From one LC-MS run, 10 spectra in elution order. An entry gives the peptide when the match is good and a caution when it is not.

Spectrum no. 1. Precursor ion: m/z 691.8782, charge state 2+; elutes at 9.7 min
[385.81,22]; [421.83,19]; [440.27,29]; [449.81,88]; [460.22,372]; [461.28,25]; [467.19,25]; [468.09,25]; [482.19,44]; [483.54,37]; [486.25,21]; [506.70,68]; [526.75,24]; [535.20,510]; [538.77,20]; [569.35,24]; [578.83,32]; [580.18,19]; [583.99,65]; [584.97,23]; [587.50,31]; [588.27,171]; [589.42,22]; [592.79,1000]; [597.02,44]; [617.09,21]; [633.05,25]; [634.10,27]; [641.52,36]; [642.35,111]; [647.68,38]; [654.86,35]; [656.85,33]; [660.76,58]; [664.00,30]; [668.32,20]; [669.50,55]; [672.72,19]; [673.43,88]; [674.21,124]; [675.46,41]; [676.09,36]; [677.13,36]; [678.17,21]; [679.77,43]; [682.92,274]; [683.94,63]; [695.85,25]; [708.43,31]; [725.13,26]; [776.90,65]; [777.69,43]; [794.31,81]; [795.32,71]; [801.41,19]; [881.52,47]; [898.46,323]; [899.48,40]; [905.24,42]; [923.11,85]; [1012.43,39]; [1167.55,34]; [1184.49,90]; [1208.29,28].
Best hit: VVN[Deamidated]GNPNVKPSTR
How sure: high
Mods: deamidation on N3
Elemental formula: C58H99N19O20
Calculated mass: 1381.7314 Da
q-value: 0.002
Protein: Catabolite control protein A (C8U37_109115, A0A2T5IKK2)
Position in protein: 25-37
Annotated peaks: 449.81 -> y8^2 | 460.22 -> y4 | 461.28 -> y4+i | 467.19 -> b5-18 | 468.09 -> b5-17 | 506.70 -> y9^2 | 535.20 -> y10^2 | 588.27 -> y5 | 589.42 -> y5+i | 592.79 -> y11^2 | 642.35 -> y12^2 | 682.92 -> parent-18^2 | 801.41 -> y7 | 898.46 -> y8 | 899.48 -> y8+i | 1012.43 -> y9 | 1167.55 -> y11-17 | 1184.49 -> y11

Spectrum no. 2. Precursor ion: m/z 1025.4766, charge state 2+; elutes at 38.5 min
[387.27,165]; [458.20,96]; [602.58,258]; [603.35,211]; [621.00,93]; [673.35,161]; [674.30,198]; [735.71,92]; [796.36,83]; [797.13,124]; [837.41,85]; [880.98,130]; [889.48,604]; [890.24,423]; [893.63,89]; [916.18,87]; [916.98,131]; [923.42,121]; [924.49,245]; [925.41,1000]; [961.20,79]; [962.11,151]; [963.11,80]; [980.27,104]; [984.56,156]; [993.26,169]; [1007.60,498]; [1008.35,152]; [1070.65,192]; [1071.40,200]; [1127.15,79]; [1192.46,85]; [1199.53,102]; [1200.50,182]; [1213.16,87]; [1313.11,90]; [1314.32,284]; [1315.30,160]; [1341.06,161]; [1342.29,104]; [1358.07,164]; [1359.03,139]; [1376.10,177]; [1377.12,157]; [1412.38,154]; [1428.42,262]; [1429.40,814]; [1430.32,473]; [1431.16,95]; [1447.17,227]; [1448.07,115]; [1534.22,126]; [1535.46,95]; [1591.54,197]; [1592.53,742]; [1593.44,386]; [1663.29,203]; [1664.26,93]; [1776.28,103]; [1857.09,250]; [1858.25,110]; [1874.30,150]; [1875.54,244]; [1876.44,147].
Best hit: TVAWYDN[Deamidated]EM[Oxidation]SYASQLVR
How sure: low
Close rivals: TVAWYDNEM[Oxidation]SYASQ[Deamidated]LVR, very low
Protein: Glyceraldehyde-3-phosphate dehydrogenase (C8U37_105161, A0A2T5IN64)
Position in protein: 309-325
Annotated peaks, taking the likeliest candidate: 387.27 -> y3 | 458.20 -> b4 | 621.00 -> b5 | 673.35 -> y6 | 889.48 -> y14^2 | 923.42 -> y8 | 925.41 -> y15^2 | 962.11 -> b8-18 | 980.27 -> b8 | 1127.15 -> b9 | 1199.53 -> y10 | 1314.32 -> y11 | 1315.30 -> y11+i | 1412.38 -> y12-17 | 1429.40 -> y12 | 1430.32 -> y12+i | 1592.53 -> y13 | 1593.44 -> y13+i | 1663.29 -> b14 | 1664.26 -> b14+i | 1875.54 -> b16 | 1876.44 -> b16+i

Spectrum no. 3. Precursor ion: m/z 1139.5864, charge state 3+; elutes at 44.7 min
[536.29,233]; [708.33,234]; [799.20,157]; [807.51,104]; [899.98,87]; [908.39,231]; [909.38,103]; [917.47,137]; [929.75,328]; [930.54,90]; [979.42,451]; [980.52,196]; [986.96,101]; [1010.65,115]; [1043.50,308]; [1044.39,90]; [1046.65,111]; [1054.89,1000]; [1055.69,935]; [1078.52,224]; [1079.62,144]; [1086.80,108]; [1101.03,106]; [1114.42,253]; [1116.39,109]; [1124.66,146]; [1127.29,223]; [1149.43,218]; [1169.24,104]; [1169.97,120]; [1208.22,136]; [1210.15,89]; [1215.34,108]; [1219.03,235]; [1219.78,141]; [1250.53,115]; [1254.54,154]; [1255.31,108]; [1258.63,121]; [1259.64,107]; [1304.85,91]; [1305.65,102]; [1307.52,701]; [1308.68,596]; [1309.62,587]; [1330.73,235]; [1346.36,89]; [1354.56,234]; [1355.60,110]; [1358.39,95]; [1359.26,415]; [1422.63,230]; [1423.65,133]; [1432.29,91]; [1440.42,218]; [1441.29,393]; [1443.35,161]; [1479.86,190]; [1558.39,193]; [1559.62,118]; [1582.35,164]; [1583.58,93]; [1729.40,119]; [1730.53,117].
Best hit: ASLDANKVTTLTDIDKFC[Carbamidomethyl]DGTAVATVGDLTFR with an M+1 precursor
How sure: high
Mods: carbamidomethylation on C18
Elemental formula: C147H239N39O52S
Calculated mass: 3414.6977 Da
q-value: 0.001
Protein: L-threonine dehydratase (ilvA, A0A2T5IKX1)
Position in protein: 222-253
Annotated peaks: 536.29 -> y4 | 708.33 -> y6 | 799.20 -> b8 | 807.51 -> y7 | 908.39 -> y8 | 909.38 -> y8+i | 917.47 -> b17^2 | 929.75 -> y17^2 | 979.42 -> y9 | 980.52 -> y9+i | 986.96 -> y18^2 or y27^3 | 1010.65 -> y28^3 | 1043.50 -> y19^2 | 1054.89 -> b19^2 | 1078.52 -> y10 | 1079.62 -> y10+i | 1086.80 -> y30^3 | 1101.03 -> y20^2 | 1114.42 -> b11 | 1149.43 -> y11 | 1169.97 -> b22^2 | 1208.22 -> y22^2 | 1210.15 -> b23-18^2 | 1219.03 -> b23^2 | 1250.53 -> y12 | 1254.54 -> b24^2 | 1258.63 -> y23^2 | 1307.52 -> y13 | 1308.68 -> y13+i | 1330.73 -> b13 | 1354.56 -> b26^2 | 1422.63 -> y14 | 1423.65 -> y14+i | 1479.86 -> y27^2

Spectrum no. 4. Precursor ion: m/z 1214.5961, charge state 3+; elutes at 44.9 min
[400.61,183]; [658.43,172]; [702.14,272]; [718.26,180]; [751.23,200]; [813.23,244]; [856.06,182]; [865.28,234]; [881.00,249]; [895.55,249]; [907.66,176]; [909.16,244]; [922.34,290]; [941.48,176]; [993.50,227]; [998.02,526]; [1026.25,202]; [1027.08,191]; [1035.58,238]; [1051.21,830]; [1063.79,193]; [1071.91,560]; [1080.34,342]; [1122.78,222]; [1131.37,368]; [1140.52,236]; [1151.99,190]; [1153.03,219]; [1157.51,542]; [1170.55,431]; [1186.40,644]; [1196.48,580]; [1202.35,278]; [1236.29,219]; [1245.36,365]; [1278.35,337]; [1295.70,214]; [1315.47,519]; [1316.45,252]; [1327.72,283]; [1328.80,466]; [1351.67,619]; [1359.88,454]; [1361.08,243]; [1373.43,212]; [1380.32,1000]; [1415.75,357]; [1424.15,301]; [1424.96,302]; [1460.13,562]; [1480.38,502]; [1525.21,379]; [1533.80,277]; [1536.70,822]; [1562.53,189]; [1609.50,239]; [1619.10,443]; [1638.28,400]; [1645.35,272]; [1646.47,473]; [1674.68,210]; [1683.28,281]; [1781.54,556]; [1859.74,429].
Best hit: YRGTQSTSGLYLNGFTIGSTGVNDASAEAFGLETR with an M+1 precursor
How sure: high
Mods: none
Elemental formula: C157H242N44O56
Calculated mass: 3639.7441 Da
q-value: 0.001
Protein: NADPH-dependent 2,4-dienoyl-CoA reductase/sulfur reductase-like enzyme (C8U37_10186, A0A2T5IR02)
Position in protein: 320-354
Annotated peaks: 881.00 -> b8 | 922.34 -> y8 | 993.50 -> b19-18^2 or y9 | 998.02 -> y20^2 | 1051.21 -> b10 | 1071.91 -> y21^2 | 1080.34 -> y10 | 1131.37 -> b22^2 | 1157.51 -> y23^2 | 1245.36 -> b24^2 | 1295.70 -> y25^2 | 1315.47 -> b26-18^2 | 1359.88 -> b27^2 | 1380.32 -> y13 | 1424.15 -> y28^2 | 1424.96 -> b28^2 | 1460.13 -> b29^2 | 1533.80 -> b30^2 | 1536.70 -> y15 | 1562.53 -> b31^2 | 1609.50 -> b32-18^2 | 1619.10 -> b32^2 | 1645.35 -> b15 | 1674.68 -> b33-17^2 or b33-18^2 | 1683.28 -> b33^2 | 1781.54 -> y18 | 1859.74 -> b17

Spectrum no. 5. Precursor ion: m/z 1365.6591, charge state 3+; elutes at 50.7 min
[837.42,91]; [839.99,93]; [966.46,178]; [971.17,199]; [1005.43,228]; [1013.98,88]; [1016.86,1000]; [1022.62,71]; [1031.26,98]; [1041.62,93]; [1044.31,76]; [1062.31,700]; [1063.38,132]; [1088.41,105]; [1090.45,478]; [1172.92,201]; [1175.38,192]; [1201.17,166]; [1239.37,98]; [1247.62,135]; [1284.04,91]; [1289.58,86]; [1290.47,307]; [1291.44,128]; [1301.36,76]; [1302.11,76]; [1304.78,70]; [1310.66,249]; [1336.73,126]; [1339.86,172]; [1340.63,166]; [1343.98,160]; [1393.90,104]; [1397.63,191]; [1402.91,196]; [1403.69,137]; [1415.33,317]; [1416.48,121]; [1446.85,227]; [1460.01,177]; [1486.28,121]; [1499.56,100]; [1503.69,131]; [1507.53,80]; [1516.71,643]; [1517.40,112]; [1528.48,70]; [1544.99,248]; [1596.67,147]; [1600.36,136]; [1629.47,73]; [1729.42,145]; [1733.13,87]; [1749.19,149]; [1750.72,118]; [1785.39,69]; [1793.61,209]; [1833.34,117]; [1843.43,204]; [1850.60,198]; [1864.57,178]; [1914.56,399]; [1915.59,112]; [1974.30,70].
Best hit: MAHEFGNDGEITIANNEAFPADQM[Oxidation]ALDIGPASIELFTK with an M+1 precursor
How sure: high
Mods: oxidation on M24
Elemental formula: C179H273N45O61S2
Calculated mass: 4092.9085 Da
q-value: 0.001
Protein: Phosphoglycerate kinase (pgk, A0A2T5IN96)
Position in protein: 270-307
Annotated peaks: 1005.43 -> y9 | 1016.86 -> y19^2 | 1031.26 -> b19^2 | 1044.31 -> y10-18 | 1062.31 -> y10 | 1063.38 -> y10+i | 1090.45 -> y20^2 | 1172.92 -> b22^2 | 1175.38 -> y11 | 1201.17 -> b11 | 1247.62 -> y23^2 | 1290.47 -> y12 | 1291.44 -> y12+i | 1301.36 -> b24-18^2 | 1304.78 -> y24^2 | 1339.86 -> y25^2 | 1402.91 -> b26^2 | 1415.33 -> b13 | 1416.48 -> b13+i | 1446.85 -> y27^2 | 1460.01 -> b27^2 | 1486.28 -> b14 | 1503.69 -> y28^2 | 1507.53 -> b28-18^2 | 1516.71 -> b28^2 | 1544.99 -> b29^2 | 1596.67 -> y30^2 | 1600.36 -> b15 | 1629.47 -> b31^2 | 1793.61 -> b34^2 | 1843.43 -> b17 | 1850.60 -> b35^2 | 1864.57 -> y17 | 1914.56 -> b18 | 1915.59 -> b18+i | 1974.30 -> b37^2

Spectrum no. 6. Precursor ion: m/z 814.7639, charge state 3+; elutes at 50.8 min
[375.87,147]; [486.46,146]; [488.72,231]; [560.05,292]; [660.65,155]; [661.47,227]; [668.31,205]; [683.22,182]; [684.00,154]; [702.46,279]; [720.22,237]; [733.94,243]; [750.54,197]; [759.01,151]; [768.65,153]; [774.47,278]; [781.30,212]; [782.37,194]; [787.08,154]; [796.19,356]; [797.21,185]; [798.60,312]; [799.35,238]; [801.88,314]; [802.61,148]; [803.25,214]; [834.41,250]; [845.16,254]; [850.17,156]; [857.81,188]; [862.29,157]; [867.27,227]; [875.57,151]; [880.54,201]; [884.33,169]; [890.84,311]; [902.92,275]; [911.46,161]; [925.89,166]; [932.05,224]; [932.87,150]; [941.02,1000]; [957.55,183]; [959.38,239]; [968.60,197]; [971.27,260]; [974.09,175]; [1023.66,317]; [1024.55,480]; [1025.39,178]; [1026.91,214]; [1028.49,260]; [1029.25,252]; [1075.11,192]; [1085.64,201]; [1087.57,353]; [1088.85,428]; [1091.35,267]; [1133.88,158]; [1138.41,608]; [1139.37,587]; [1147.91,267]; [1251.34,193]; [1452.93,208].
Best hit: MKTYQLMATAASGIEAITGNELK with an M+1 precursor
How sure: high
Mods: none
Elemental formula: C105H177N27O35S2
Calculated mass: 2440.2342 Da
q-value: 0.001
Protein: Putative N6-adenine-specific DNA methylase (C8U37_10954, A0A2T5IKE1)
Position in protein: 1-23
Annotated peaks: 560.05 -> y5 | 774.47 -> y7 | 798.60 -> b15^2 | 834.41 -> b16^2 | 845.16 -> y8 | 890.84 -> b17^2 | 941.02 -> b18^2 | 959.38 -> y19^2 | 1026.91 -> b20^2 | 1087.57 -> y10 | 1091.35 -> b21^2 or y21^2 | 1147.91 -> b22^2

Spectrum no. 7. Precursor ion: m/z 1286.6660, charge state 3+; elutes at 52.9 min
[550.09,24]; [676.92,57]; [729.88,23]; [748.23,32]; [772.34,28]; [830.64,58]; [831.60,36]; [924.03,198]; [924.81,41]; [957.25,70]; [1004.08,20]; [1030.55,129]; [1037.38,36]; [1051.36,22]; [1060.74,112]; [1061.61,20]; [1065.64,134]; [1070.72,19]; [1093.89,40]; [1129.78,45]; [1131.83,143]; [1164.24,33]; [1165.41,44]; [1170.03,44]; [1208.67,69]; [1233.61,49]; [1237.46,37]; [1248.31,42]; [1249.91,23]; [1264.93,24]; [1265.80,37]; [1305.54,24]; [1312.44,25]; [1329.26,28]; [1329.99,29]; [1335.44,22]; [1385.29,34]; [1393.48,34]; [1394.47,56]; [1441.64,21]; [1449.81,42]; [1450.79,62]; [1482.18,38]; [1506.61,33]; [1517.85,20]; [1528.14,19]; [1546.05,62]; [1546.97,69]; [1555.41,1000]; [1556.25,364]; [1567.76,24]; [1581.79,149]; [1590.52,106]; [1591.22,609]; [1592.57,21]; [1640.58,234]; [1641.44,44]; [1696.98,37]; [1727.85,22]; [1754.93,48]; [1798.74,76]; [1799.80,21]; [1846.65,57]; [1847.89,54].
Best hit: DAYDLVAPILEQISAKAPDGEPC[Carbamidomethyl]VAYIGKGGAGHFVK with an M+1 precursor
How sure: high
Mods: carbamidomethylation on C23
Elemental formula: C174H270N44O53S
Calculated mass: 3855.9506 Da
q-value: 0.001
Protein: 6-phosphogluconate dehydrogenase, decarboxylating (C8U37_10721, A0A2T5ILF1)
Position in protein: 147-183
Annotated peaks: 748.23 -> b7 | 924.03 -> y18^2 | 957.25 -> y10 | 1060.74 -> y31^3 | 1065.64 -> y21^2 | 1131.83 -> y33^3 | 1264.93 -> y25^2 | 1312.44 -> b25^2 | 1393.48 -> y27^2 | 1506.61 -> y29^2 | 1546.05 -> y30-18^2 | 1555.41 -> y30^2 | 1581.79 -> y31-18^2 | 1590.52 -> y31^2 | 1640.58 -> y32^2 | 1798.74 -> b17 | 1799.80 -> b17+i | 1846.65 -> y18

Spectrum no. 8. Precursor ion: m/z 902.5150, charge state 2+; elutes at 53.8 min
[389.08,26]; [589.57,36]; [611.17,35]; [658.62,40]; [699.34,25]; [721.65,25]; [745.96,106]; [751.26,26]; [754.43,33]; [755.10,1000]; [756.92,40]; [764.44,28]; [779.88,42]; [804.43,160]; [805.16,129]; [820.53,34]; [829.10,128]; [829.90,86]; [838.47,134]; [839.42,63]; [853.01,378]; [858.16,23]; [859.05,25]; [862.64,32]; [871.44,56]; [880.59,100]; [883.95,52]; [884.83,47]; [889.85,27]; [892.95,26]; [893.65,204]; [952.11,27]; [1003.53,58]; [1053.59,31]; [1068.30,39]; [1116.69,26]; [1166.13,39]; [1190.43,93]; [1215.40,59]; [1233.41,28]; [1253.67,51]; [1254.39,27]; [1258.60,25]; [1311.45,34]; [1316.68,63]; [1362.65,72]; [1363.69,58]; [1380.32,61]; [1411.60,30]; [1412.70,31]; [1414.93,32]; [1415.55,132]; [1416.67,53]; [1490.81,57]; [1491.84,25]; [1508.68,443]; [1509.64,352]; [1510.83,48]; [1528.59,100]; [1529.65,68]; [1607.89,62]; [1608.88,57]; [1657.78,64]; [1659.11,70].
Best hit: VPVPTGSLTELVTVLEK and a sodium ion in place of a proton (+21.982 Da), position not fixed by the fragments
How sure: fairly high
Protein: Glyceraldehyde-3-phosphate dehydrogenase (C8U37_105161, A0A2T5IN64)
Position in protein: 235-251
Annotated peaks: 389.08 -> y3 | 745.96 -> y14-18^2 | 751.26 -> b8 | 755.10 -> y14^2 | 804.43 -> y15^2 | 853.01 -> y16^2 | 893.65 -> parent-18^2 | 1003.53 -> b10 | 1053.59 -> y9 | 1215.40 -> b12 | 1253.67 -> y11 | 1316.68 -> b13 | 1411.60 -> y13 | 1412.70 -> y13+i | 1415.55 -> b14 | 1416.67 -> b14+i | 1490.81 -> y14-18 | 1491.84 -> y14-18+i | 1508.68 -> y14 | 1509.64 -> y14+i | 1528.59 -> b15 | 1529.65 -> b15+i | 1607.89 -> y15 | 1608.88 -> y15+i | 1657.78 -> b16

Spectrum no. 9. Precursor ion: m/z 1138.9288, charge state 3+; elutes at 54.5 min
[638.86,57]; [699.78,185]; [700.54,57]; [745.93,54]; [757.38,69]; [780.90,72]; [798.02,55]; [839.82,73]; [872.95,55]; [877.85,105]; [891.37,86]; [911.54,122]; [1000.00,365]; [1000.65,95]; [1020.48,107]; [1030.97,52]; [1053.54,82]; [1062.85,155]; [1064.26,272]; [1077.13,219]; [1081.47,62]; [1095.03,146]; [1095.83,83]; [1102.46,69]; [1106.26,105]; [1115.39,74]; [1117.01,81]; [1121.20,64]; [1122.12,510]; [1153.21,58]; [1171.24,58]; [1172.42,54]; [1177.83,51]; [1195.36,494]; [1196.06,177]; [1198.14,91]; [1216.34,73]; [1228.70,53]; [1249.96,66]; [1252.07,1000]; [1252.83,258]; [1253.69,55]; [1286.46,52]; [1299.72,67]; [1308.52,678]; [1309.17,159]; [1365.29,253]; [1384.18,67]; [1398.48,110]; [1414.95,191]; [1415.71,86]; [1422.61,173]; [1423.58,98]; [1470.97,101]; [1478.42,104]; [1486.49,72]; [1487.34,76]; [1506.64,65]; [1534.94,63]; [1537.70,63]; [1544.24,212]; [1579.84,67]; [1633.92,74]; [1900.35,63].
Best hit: ALAADQDIILM[Oxidation]DEPFGALDPITRDSLQELVK with an M+1 precursor
How sure: high
Mods: oxidation on M11
Elemental formula: C150H245N37O51S
Calculated mass: 3412.7436 Da
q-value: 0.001
Protein: Quaternary amine transport ATP-binding protein (C8U37_106125, A0A2T5IMD6)
Position in protein: 149-179
Annotated peaks: 872.95 -> y23^3 | 877.85 -> y16^2 | 911.54 -> b9 | 1000.00 -> y18^2 | 1053.54 -> y28^3 | 1122.12 -> y20^2 | 1195.36 -> y21^2 | 1252.07 -> y22^2 | 1286.46 -> b12 | 1308.52 -> y23^2 | 1365.29 -> y24^2 | 1422.61 -> y25^2 | 1544.24 -> y27^2 | 1579.84 -> y28^2

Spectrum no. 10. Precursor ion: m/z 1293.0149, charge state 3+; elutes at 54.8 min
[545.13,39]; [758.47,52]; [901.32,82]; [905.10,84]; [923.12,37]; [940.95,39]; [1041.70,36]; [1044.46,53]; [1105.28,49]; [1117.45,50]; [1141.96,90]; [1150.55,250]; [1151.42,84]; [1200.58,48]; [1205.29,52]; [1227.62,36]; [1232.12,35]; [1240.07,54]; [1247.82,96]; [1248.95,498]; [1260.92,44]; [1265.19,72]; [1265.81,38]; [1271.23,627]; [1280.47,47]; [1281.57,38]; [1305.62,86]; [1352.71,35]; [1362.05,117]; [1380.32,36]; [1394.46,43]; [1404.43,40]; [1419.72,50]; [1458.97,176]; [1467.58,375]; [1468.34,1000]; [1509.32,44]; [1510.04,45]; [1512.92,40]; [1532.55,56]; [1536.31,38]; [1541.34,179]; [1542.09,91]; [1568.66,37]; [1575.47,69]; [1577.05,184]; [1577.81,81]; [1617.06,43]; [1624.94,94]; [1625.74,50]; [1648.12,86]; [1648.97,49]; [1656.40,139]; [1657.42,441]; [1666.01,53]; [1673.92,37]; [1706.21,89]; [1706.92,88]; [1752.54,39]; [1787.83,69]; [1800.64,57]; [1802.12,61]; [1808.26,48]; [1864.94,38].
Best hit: GGFTTVC[Carbamidomethyl]AM[Oxidation]PNLNPVPDTADKFAAIQQLIKDTAIIK with an M+2 precursor
How sure: fairly high
Close rivals: GGFTTVC[Carbamidomethyl]AM[Oxidation]PN[Deamidated]LNPVPDTADKFAAIQQLIKDTAIIK with an M+1 precursor, very low
Mods: carbamidomethylation on C7 and oxidation on M9
Elemental formula: C172H280N44O53S2
Calculated mass: 3874.0009 Da
Protein: Dihydroorotase (pyrC, A0A2T5IL28)
Position in protein: 85-120
Annotated peaks, taking the likeliest candidate: 901.32 -> y8 | 923.12 -> b9-18 | 1044.46 -> y19^2 | 1141.96 -> y21-17^2 or y21-18^2 | 1150.55 -> y21^2 | 1205.29 -> y33^3 | 1248.95 -> y23^2 | 1265.19 -> b12 | 1305.62 -> y24^2 | 1362.05 -> y25^2 | 1458.97 -> y27-18^2 or y27-17^2 | 1467.58 -> y27^2 | 1541.34 -> y28^2 | 1575.47 -> b15 | 1577.05 -> y29^2 | 1648.12 -> y30-17^2 or y30-18^2 | 1656.40 -> y30^2 or b31-18^2 | 1706.21 -> y31^2 | 1808.26 -> b34^2 | 1864.94 -> b35^2

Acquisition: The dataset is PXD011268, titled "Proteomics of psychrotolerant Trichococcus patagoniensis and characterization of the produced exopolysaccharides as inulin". Derived from Trichococcus patagoniensis. Proteolysis: trypsin. Precursors were fragmented using CID; instrument: LTQ Orbitrap. Fragment tolerance: 0.5 m/z.